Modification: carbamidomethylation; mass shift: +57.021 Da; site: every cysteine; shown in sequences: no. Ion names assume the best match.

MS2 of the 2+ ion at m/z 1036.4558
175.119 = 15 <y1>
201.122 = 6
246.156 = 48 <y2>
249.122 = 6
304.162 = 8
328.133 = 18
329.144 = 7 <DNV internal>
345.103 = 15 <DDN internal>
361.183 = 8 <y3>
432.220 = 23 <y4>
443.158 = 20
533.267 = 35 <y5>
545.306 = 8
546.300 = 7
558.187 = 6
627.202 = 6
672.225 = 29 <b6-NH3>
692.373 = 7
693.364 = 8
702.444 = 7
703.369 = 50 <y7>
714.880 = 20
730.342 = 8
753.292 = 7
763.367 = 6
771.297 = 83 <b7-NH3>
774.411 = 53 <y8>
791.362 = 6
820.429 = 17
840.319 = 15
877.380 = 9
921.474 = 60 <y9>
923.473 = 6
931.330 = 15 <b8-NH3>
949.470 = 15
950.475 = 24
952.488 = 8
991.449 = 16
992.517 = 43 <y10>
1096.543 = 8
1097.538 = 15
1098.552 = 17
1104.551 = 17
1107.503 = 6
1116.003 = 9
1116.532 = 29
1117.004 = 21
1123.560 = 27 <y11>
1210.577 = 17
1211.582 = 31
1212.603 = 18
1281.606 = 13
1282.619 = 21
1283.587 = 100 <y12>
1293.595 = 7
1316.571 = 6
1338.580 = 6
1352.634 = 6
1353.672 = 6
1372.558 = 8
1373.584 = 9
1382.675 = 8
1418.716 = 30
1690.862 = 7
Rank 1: CALDDNVCMAFAGLTADAR picked at isotope +1 [0.90]
Elemental formula: C84H135N25O30S3
Matched intensity: 52%
From protein: Proteasome subunit alpha type-7 (PSMA7, O14818)
Residues: 63-81
Protein's organism: Homo sapiens

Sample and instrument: The sample was prepared from Homo sapiens. Conditions of this sample: run type: fraction series; strain: Hep3B; material: cells; health: hepatocellular carcinoma; method: Q Exactive, data-dependent LC-MS/MS; fraction: fraction 8. Fragmentation | HCD.